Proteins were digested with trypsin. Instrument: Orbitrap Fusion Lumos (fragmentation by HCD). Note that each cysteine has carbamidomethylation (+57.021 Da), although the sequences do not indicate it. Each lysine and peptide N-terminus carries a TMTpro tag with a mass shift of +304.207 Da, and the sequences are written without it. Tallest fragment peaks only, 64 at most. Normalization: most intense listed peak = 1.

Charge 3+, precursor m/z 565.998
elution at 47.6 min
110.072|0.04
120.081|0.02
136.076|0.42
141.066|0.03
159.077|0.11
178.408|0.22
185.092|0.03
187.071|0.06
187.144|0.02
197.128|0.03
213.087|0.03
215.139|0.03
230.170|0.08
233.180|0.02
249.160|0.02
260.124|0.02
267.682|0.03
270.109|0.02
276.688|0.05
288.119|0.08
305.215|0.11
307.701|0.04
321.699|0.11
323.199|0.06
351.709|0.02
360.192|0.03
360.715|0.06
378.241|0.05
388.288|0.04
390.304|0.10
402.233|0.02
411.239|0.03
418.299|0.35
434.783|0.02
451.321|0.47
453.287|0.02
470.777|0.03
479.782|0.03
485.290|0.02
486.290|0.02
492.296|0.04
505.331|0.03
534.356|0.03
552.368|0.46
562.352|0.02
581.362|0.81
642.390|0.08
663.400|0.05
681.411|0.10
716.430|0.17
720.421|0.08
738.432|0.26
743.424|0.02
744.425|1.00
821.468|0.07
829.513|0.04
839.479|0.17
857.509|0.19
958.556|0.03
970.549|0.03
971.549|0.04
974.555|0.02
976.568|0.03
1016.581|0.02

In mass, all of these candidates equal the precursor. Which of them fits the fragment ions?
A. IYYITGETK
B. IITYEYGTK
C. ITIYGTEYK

Answer: A
Matched fragment ions of the b and y series: 11 for A, 4 for B and 3 for C.

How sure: confident
Fragment ions: 451.321 y_1, 552.368 y_2, 276.688 y_2++, 681.411 y_3, 738.432 y_4, 839.479 y_5, 418.299 b_1, 581.362 b_2, 744.425 b_3, 857.509 b_4, 958.556 b_5, 534.356 y_2-H2O, 267.682 y_2-H2O++, 663.400 y_3-H2O, 720.421 y_4-H2O, 360.715 y_4-H2O++, 821.468 y_5-H2O, 411.239 y_5-H2O++, 390.304 a_1, 716.430 a_3, 829.513 a_4, 141.066 int. TG-H2O, 159.077 int. TG, 187.071 int. GE, 187.144 int. IT-CO, 197.128 int. IT-H2O, 215.139 int. IT, 270.109 int. TGE-H2O, 288.119 int. TGE, 136.076 imm(Y), 305.215 intact tag